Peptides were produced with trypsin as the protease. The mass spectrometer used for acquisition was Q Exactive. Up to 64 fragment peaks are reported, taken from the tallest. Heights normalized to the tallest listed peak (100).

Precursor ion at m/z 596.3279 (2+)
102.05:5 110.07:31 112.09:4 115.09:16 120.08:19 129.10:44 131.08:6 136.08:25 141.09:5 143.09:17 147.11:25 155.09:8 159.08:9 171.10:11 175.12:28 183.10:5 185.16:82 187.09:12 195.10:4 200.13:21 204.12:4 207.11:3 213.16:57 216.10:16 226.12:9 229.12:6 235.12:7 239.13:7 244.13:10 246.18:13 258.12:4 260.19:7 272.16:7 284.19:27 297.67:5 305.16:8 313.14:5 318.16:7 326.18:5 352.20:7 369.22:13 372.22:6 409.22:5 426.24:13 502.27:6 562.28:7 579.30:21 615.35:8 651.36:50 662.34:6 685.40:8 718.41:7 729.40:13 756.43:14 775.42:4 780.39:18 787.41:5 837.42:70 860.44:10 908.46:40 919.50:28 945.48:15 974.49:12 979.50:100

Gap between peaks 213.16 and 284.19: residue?
Subtraction gives 71.03, which matches the residue mass of alanine (A) (71.04).

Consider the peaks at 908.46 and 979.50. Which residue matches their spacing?
The interval measures 71.04 and matches alanine (A), residue mass 71.04.

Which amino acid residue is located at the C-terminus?
R, arginine.

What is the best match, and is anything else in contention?
LVAAGEGPAGPPR [firm, 99%]

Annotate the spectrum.
102.05 imm. E; 112.09 imm. R-NH3; 175.12 y_1; 185.16 a_2; 213.16 b_2; 226.12 internal GPA; 284.19 b_3; 297.67 y_6++; 326.18 y_7++; 352.20 y_3-NH3; 369.22 y_3; 409.22 y_4-NH3; 426.24 y_4; 651.36 y_7; 780.39 y_8; 837.42 y_9; 908.46 y_10; 979.50 y_11

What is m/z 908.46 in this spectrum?
The ion y_10 accounts for m/z 908.46: the last 10 residues (AGEGPAGPPR), charge 1+.